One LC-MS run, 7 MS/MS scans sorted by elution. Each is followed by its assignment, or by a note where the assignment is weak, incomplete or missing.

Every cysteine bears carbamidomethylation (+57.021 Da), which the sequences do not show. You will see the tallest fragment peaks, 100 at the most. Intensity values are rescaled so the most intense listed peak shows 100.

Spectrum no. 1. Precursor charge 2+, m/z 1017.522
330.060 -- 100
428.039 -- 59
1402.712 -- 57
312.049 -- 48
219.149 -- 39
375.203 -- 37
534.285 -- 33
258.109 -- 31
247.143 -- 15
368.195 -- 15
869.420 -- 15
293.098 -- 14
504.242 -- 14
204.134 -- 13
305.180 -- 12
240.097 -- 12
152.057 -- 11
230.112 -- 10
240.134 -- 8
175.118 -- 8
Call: FVQEKPGAECQLLGTATGK (strong)
Ions assigned: 204.134 y(2), 219.149 a(2), 230.112 internal GTA, 240.097 internal QE-H2O, 247.143 b(2), 258.109 internal QE, 305.180 y(3), 375.203 b(3), 504.242 b(4), 534.285 y(6), 1402.712 y(14)

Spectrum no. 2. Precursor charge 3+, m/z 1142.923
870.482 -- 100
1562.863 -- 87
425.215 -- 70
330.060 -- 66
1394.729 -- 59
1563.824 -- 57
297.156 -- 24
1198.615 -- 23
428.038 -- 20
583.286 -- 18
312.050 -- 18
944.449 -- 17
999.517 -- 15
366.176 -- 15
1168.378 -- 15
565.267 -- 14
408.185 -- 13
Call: SAPQAQPIQPM(+15.99)QTQTIQPAPVAQEPVQTVNGR (weak)
Ions assigned: 297.156 internal APQ, 366.176 b(4)-H2O, 425.215 internal PQAQ, 565.267 b(6)-H2O, 583.286 b(6), 870.482 y(8), 999.517 y(9), 1198.615 y(11), 1394.729 y(13)

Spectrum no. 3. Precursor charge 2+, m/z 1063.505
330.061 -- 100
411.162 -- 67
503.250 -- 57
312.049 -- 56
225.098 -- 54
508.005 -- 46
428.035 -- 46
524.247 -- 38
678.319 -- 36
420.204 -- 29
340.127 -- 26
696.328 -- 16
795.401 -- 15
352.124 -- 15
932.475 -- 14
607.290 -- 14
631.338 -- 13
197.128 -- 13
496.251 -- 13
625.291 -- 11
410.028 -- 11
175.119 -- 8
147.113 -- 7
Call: SHDALTAVTSLSVDKT(+79.97)SGEK (weak); else SHDALTAVTSLSVDKTS(+79.97)GEK (weak); else SHDALTAVTSLS(+79.97)VDKTSGEK (very weak)
The peaks do not settle the modification site.
From protein: Large ribosomal subunit protein bL32 (rpmF, A6T7E9)
Ions assigned for the first candidate: 147.113 y(1), 225.098 b(2), 340.127 b(3), 411.162 b(4), 496.251 a(5), 503.250 y(5)-H3PO4, 524.247 b(5), 625.291 b(6), 631.338 y(6)-H3PO4, 678.319 b(7)-H2O, 696.328 b(7), 795.401 b(8), 932.475 y(9)-H3PO4

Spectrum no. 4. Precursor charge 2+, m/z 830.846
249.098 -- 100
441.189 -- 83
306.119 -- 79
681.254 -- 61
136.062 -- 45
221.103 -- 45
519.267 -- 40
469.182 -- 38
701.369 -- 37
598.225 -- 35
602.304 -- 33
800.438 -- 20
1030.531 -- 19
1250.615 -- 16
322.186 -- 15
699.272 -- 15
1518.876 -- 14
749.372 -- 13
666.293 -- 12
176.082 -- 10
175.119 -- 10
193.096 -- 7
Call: (-17.03)-QHGYETVVM(+15.99)GAS(+79.97)FR (very strong)
Ions assigned: 175.119 y(1), 221.103 a(2), 249.098 b(2), 306.119 b(3), 322.186 y(2), 441.189 a(4), 469.182 b(4), 519.267 y(5)-H3PO4, 598.225 b(5), 699.272 b(6)

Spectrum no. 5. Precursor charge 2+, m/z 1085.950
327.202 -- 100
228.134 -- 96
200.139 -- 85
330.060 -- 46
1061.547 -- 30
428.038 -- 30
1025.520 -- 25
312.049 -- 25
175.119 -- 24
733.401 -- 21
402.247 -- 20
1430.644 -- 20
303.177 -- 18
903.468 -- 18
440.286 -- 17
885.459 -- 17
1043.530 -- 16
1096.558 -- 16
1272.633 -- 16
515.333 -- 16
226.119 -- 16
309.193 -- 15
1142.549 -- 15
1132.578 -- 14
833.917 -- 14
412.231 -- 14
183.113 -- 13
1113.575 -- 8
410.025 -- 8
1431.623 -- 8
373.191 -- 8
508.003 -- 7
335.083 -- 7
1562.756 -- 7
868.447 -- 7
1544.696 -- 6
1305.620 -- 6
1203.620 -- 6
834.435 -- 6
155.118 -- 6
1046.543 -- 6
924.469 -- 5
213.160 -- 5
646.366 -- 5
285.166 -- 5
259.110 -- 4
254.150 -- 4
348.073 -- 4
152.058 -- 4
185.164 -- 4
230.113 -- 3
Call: NIVLCCAAGMS(+79.97)T(+79.97)SMLVQR (strong); else NIVLCCAAGMS(+79.97)TS(+79.97)MLVQR (very weak)
The peaks do not settle the modification site.
Ions assigned for the first candidate: 175.119 y(1), 185.164 internal IV-CO, 200.139 a(2), 213.160 internal IV, 228.134 b(2), 285.166 y(2)-H2O, 303.177 y(2), 309.193 b(3)-H2O, 327.202 b(3), 373.191 internal VLC, 402.247 y(3), 440.286 b(4), 515.333 y(4), 646.366 y(5), 733.401 y(6)

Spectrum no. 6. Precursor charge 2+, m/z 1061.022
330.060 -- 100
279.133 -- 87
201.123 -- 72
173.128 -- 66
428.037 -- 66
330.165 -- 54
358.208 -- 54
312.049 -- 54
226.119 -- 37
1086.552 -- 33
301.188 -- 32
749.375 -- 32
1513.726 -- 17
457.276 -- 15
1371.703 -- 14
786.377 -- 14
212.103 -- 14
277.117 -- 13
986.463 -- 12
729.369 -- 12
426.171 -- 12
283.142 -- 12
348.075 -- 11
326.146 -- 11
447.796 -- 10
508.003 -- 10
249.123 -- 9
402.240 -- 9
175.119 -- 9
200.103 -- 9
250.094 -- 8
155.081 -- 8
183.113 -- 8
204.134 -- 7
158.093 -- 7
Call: TVEFMAAEGVSHLYEVGPGK (strong)
Ions assigned: 155.081 internal GP, 173.128 a(2), 183.113 b(2)-H2O, 201.123 b(2), 204.134 y(2), 212.103 internal GPG, 249.123 internal EF-CO, 277.117 internal EF, 301.188 y(3), 330.165 b(3), 358.208 y(4), 457.276 y(5), 749.375 y(7), 1086.552 y(10), 1371.703 y(13)

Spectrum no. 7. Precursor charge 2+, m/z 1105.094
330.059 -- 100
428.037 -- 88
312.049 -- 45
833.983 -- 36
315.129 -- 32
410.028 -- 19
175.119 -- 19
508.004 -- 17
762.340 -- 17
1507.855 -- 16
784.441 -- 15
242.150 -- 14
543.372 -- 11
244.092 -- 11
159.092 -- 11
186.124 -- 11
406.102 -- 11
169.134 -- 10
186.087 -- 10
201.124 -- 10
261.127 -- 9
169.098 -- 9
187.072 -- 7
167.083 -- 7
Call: ANEIDVPAALIDSEIDVLRR (strong)
From protein: Trigger factor (tig, A6T5H9)
Ions assigned: 175.119 y(1), 186.087 b(2), 315.129 b(3), 543.372 y(4), 784.441 y(14)++, 833.983 y(15)++

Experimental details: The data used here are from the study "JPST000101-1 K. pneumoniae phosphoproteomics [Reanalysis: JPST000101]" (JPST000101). The sample was prepared from Klebsiella pneumoniae. Experimental condition: extract: phosphopeptide enrichment. enzyme=trypsin. Note that the instrument was TripleTOF 5600.